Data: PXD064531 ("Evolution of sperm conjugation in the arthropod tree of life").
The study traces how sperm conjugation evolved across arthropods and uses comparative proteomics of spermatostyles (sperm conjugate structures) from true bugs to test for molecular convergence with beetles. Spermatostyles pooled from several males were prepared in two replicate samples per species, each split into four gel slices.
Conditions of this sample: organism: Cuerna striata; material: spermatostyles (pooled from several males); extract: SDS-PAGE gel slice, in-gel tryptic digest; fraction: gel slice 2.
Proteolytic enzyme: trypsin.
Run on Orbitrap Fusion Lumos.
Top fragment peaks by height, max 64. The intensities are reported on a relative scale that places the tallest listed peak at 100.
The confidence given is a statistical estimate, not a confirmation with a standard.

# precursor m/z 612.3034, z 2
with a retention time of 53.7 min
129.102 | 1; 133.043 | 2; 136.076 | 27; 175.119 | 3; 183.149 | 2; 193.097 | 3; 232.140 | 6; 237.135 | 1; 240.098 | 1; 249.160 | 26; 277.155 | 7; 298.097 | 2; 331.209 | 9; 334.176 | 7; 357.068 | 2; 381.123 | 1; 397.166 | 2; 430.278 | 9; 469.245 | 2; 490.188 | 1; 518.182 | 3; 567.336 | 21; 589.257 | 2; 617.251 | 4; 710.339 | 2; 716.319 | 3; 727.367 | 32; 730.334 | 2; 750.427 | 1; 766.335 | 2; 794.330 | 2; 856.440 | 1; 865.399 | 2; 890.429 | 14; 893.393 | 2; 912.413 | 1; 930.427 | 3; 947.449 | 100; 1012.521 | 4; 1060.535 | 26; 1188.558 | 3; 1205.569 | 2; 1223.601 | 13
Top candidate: YLGYC[Carbamidomethyl]HVVGR
Assignment confidence: confident, 99%
Mods: carbamidomethylation on C5; Chemical formula: C55H82N16O14S; Theoretical neutral mass: 1222.5917 Da; Precursor mass error: +0.4 ppm; Explained intensity: 90%; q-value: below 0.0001; Observed mass: 1222.592 Da; Residues whose order the peaks leave open: none
Identified fragments: immonium C(cam) = 133.04 | immonium Y = 136.08 | y1 = 175.12 | y2 = 232.14 | HV internal = 237.14 | a2 = 249.16 | b2 = 277.16 | C[Carbamidomethyl]H internal = 298.10 | y3 = 331.21 | b3 = 334.18 | GYC[Carbamidomethyl] internal = 381.12 | C[Carbamidomethyl]HV internal = 397.17 | y4 = 430.28 | GYC[Carbamidomethyl]H internal = 518.18 | y5 = 567.34 | y6-NH3 = 710.34 | y6 = 727.37 | a6 = 766.34 | b6 = 794.33 | a7 = 865.40 | y7 = 890.43 | b7 = 893.39 | y8-NH3 = 930.43 | y8 = 947.45 | y9 = 1060.54 | parent = 1223.60